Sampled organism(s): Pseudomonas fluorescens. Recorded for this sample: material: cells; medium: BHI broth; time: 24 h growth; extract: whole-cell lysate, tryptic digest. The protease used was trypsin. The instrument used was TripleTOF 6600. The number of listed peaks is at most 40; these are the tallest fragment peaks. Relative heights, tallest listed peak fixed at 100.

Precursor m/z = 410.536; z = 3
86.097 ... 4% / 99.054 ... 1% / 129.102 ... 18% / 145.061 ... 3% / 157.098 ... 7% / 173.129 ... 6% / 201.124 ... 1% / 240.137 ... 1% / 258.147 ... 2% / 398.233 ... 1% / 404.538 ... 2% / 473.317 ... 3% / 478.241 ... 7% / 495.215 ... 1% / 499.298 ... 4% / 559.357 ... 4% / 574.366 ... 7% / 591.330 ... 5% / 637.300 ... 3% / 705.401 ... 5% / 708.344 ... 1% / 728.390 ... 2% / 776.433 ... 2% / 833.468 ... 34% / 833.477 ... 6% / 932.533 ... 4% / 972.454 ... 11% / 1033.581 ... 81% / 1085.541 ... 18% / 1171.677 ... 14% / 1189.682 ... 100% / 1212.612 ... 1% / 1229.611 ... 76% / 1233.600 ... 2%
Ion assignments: imm(L/I) 86.097 | b2 145.061 | b3-H2O 240.137 | b3 258.147 | prec-H2O³⁺ 404.538 | y4 478.241 | y5 591.330 | y6 728.390 | y8 972.454 | y9 1085.541
ID: GSLDEHLTAMR, very likely
Modifications: none | Molecular formula: C50H84N16O18S | Calculated mass: 1228.5870 Da | Share of listed intensity explained: 13% | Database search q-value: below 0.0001 | Precursor neutral mass: 1228.586 Da | Order not shown by the fragments: G1-S2, D4-E5, T8-R11